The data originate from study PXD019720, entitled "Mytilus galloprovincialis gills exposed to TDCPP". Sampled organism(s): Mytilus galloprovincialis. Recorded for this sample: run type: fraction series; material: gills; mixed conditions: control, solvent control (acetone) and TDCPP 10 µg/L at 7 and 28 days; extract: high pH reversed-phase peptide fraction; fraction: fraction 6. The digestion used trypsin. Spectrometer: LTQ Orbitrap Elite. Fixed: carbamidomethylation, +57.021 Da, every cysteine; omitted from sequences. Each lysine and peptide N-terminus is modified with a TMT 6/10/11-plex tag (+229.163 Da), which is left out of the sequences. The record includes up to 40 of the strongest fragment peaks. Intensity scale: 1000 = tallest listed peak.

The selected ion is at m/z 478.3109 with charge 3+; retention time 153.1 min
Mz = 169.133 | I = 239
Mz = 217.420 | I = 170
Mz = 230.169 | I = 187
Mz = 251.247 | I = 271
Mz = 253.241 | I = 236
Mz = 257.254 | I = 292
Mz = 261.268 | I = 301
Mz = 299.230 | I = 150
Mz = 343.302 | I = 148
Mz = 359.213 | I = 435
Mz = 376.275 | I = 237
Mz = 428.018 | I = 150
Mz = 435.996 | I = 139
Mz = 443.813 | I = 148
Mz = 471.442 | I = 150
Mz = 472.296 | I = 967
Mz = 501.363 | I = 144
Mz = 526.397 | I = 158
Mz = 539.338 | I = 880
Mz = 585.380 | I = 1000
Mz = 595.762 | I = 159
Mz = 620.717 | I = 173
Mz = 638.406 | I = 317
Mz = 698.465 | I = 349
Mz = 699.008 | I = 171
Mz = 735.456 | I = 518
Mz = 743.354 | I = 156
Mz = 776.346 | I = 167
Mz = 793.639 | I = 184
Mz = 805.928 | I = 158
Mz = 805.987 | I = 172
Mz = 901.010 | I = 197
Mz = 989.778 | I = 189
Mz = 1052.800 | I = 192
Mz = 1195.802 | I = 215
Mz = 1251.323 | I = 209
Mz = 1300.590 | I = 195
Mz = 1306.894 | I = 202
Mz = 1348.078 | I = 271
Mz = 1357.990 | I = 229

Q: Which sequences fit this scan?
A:
#1 EILIPVYK, probability 0.99

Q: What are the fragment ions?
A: 585.380: b3, 472.296: b2, 539.338: y2, 735.456: y4, 359.213: b1, 698.465: b4, 638.406: y3, 376.275: y1, 230.169: intact tag

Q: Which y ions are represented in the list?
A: y1, y2, y3 and y4.

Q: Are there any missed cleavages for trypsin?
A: None.